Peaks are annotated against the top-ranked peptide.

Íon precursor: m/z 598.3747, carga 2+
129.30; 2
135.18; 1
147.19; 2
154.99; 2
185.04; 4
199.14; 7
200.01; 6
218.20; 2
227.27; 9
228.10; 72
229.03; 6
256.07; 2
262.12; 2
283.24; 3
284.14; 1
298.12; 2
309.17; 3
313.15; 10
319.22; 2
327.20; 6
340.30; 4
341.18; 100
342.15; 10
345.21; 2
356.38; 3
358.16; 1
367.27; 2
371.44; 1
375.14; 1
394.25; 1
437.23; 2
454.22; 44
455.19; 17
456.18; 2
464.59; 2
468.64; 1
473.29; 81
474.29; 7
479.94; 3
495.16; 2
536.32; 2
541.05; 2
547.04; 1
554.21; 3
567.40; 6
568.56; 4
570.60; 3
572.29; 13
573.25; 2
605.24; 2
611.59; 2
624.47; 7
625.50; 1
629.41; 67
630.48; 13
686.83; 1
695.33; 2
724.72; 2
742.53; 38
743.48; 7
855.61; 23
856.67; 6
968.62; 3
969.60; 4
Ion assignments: 218.20 = y2, 319.22 = y3, 473.29 = y5, 572.29 = y6, 629.41 = y7, 742.53 = y8, 855.61 = y9, 968.62 = y10, 228.10 = b2, 341.18 = b3, 454.22 = b4, 567.40 = b5, 624.47 = b6, 313.15 = a3, 455.19 = b4 M+1, 474.29 = y5 M+1, 573.25 = y6 M+1, 625.50 = b6 M+1, 630.48 = y7 M+1, 743.48 = y8 M+1, 856.67 = y9 M+1
First choice: [Carbamyl]-ALLLLGVPGTAK (confidence 90%)
Modifications: carbamylation on the N-terminus | Precursor mass error: +1.0 ppm | Explained intensity: 81% | Cleavages seen: 8 of 11

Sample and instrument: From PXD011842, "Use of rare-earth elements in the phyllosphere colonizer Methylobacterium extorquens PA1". The sample under study is from Methylorubrum extorquens PA1. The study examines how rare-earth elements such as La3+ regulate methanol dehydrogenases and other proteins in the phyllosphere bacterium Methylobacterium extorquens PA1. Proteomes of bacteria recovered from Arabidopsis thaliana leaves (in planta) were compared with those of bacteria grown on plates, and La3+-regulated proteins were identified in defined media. The sample: strain: PA1; material: bacterial cells. Proteins were digested with trypsin. For these measurements the instrument was Orbitrap Fusion and fragmentation was done by HCD. Fragments were measured at unit resolution, so match them within 0.5 m/z.